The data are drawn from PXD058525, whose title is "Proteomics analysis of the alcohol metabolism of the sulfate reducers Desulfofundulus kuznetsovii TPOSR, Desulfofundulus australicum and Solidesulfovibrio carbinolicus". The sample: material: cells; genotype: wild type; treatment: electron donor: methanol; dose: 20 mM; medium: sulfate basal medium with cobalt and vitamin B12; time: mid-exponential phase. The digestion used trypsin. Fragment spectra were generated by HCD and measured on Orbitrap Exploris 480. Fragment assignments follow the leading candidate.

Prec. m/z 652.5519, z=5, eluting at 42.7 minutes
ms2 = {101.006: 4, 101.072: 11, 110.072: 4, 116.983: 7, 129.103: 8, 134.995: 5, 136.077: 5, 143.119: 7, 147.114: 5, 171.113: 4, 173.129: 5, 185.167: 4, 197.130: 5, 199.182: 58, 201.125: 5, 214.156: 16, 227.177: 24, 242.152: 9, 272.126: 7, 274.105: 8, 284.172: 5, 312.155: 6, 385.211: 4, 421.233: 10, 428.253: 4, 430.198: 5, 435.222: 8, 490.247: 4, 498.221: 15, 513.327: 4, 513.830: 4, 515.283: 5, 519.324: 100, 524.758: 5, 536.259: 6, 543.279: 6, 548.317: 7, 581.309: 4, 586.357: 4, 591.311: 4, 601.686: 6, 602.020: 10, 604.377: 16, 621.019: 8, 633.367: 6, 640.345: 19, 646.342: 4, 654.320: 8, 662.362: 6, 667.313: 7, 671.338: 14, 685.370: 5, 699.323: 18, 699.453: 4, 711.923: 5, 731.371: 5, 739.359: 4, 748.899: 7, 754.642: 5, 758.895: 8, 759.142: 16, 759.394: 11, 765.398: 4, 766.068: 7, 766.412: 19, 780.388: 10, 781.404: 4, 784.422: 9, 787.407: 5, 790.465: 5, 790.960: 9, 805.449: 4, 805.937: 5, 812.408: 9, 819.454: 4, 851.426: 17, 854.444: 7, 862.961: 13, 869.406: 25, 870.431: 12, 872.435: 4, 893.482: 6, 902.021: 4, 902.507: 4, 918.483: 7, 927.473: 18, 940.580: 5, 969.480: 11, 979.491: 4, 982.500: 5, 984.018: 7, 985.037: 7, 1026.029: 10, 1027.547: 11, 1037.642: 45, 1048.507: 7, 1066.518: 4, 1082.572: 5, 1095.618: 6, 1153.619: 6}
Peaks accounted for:
  147.114 y1 +K
  284.172 y2 +H
  421.233 y3 +H
  536.259 y4 +D
  699.323 y5 +Y
  812.408 y6 +I
  435.222 y7^2+ +G
  982.500 y8 +I
  1095.618 y9 +L
  748.899 y13^2+
  805.449 y14^2+ +L
  862.961 y15^2+ +N(+0.98)
  927.473 y16^2+ +E
  984.018 y17^2+ +L
  1027.547 y18^2+ +S
  685.370 y18^3+
  227.177 b2 +II
  893.482 b8
  1082.572 b20^2+
  129.103 y1-H2O
  851.426 y7-H2O
  854.444 y15-NH3^2+
  918.483 y16-H2O^2+
  758.895 b14-H2O^2+
  759.394 b14-NH3^2+
  199.182 a2
  428.253 int(KGEL)
  101.072 immonium Q
  110.072 immonium H
  136.077 immonium Y
Proposed sequence: IILVDHSDLAQSLEN(+0.98)LSKGELIGIYDHHK
Conf.: fairly high
Mods: deamidation on N15; Calculated monoisotopic mass: 3257.6932 Da; Error: +9.2 ppm; Bonds covered: 17 of 28; Protein: inorganic diphosphatase (C3Y92_11915, A0A4P6HRG7); Measured neutral mass: 3257.723 Da; Residues whose order the peaks leave open: L3-D8, L9-Q11, S17-E20